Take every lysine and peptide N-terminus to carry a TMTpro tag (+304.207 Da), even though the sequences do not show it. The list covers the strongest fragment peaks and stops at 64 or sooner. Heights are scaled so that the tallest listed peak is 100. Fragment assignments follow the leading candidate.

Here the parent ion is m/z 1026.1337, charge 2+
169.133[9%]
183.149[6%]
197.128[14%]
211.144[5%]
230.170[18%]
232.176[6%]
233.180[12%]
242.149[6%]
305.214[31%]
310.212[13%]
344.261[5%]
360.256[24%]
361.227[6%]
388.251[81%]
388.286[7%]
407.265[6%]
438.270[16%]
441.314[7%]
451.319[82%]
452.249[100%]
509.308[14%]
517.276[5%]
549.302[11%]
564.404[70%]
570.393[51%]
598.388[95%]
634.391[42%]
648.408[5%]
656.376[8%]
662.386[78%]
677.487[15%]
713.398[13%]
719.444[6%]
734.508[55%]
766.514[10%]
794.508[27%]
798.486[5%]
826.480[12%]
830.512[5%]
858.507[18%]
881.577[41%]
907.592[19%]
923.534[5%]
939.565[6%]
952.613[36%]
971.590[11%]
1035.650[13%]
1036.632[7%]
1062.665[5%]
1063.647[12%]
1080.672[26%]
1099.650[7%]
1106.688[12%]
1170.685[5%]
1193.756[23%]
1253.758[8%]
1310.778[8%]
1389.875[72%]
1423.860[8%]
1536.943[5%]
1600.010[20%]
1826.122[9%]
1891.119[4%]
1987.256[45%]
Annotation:
  169.133 PV-CO internal
  183.149 PI-CO internal
  197.128 PV internal
  211.144 PI internal
  242.149 IQ internal
  305.214 tag ion
  310.212 IPV internal
  407.265 PIPV internal
  438.270 PVIQ internal
  451.319 y1
  452.249 b1
  509.308 PVIQA internal
  549.302 b2
  564.404 y2
  598.388 b3-CH4SO
  634.391 a3
  648.408 PIPVIQ internal
  656.376 PVIQAF internal
  662.386 b3
  677.487 y3
  734.508 y4
  794.508 b5-CH4SO
  830.512 a5
  858.507 b5
  881.577 y5
  907.592 b6-CH4SO
  952.613 y6
  971.590 b6
  1035.650 b7-CH4SO
  1063.647 y7-NH3
  1080.672 y7
  1099.650 b7
  1106.688 b8-CH4SO
  1170.685 b8
  1193.756 y8
  1253.758 b9-CH4SO
  1310.778 b10-CH4SO
  1389.875 y10
  1423.860 b11-CH4SO
  1536.943 b12-CH4SO
  1600.010 y12
Best hit: M(ox)PIPVIQAFGILK, probability 99%
Explained intensity: 75%
Bonds covered: 11 of 12
Protein match: Fumarate hydratase, mitochondrial (Fh, P97807)
Location: 85-97
Measured neutral mass: 2050.253 Da
Order not shown by the fragments: P4-V5

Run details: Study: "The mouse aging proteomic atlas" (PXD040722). The biological material was derived from Mus musculus. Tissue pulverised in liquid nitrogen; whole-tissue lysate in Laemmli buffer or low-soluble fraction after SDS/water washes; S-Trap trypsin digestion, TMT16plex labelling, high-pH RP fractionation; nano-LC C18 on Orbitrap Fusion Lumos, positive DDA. Recorded for this sample: strain: C57BL/6J; genotype: wild type; mixed in run: ages 6, 15, 24 and 30 months. The digesting enzyme was trypsin. Data were collected on Orbitrap Fusion Lumos.